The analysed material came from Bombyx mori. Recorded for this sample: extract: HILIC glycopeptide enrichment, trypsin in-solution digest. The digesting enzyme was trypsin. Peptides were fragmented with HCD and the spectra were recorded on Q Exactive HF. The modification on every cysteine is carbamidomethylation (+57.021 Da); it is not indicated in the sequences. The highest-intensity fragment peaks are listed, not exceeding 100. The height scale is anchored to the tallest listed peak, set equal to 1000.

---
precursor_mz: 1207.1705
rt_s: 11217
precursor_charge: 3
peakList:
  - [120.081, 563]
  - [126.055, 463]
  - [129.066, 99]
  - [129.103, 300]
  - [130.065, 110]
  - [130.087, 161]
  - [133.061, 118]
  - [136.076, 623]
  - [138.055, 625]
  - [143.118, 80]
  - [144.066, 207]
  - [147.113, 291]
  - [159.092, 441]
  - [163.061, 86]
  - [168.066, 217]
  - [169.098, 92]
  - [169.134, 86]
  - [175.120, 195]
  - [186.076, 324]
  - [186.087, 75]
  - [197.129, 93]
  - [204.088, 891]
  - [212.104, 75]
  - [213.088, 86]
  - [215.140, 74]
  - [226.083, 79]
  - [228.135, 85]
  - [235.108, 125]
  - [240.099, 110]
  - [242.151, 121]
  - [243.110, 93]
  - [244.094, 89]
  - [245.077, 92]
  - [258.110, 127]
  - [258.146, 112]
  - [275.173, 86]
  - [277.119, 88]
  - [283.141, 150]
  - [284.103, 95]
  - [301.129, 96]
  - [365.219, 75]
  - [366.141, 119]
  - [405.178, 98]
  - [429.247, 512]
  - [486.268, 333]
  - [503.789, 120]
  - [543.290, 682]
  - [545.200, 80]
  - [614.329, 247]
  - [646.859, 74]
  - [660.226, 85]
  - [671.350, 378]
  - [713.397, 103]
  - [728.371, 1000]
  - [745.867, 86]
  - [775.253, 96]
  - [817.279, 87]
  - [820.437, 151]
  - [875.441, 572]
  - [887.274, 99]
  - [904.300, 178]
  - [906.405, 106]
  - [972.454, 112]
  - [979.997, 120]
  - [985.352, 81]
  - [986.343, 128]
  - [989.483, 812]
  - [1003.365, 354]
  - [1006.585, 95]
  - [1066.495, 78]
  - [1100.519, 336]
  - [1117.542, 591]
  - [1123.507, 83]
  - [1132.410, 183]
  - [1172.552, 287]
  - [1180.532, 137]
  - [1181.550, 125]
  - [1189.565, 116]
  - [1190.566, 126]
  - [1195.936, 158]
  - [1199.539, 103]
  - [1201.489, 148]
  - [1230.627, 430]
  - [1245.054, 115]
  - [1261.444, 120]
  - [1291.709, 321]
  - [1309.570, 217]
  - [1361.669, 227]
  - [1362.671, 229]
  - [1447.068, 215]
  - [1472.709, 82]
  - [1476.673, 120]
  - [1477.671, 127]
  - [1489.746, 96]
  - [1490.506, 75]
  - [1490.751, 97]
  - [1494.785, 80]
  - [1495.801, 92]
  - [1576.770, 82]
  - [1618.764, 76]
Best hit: WNDEDDEVEENNSYDFEQMLQNFGGAGGPGQK
Confidence: very high, 99%
Other candidates: n/a
PTMs: none
Formula: C153H215N41O60S
Calculated mass: 3618.4754 Da
Mass error: +4.0 ppm
Matched intensity: 61%
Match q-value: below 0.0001
Species: Bombyx mori
Measured neutral mass: 3618.490 Da
Order not fixed by the main ion series: W1-N2, D3-E4, N11-F16, E17-Q18, P29-G30
Assigned peaks: 147.113 [y1]; 275.173 [y2]; 429.247 [y4]; 486.268 [y5]; 543.290 [y6]; 614.329 [y7]; 671.350 [y8]; 728.371 [y9]; 875.441 [y10]; 989.483 [y11]; 1117.542 [y12]; 1230.627 [y13]; 1361.669 [y14]; 1618.764 [y16]; 301.129 [b2]; 545.200 [b4]; 660.226 [b5]; 775.253 [b6]; 904.300 [b7]; 1003.365 [b8]; 1132.410 [b9]; 1261.444 [b10]; 129.103 [y1-H2O]; 130.087 [y1-NH3]; 258.146 [y2-NH3]; 972.454 [y11-NH3]; 1100.519 [y12-NH3]; 1472.709 [y15-NH3]; 284.103 [b2-NH3]; 887.274 [b7-NH3]; 985.352 [b8-H2O]; 986.343 [b8-NH3]; 1201.489 [precursor-NH3³⁺]; 129.066 [internal-GA]; 186.087 [internal-GQ]; 212.104 [internal-GGP]; 226.083 [internal-EN-H2O]; 240.099 [internal-EQ-H2O]; 242.151 [internal-LQ]; 243.110 [internal-QN]; 244.094 [internal-EN]; 245.077 [internal-DE]; 258.110 [internal-EQ]; 277.119 [internal-FE]; 283.141 [internal-PGQ]; 405.178 [internal-FEQ]; 120.081 [imm F]; 136.076 [imm Y]; 159.092 [imm W]; 1362.671 [y14 13C]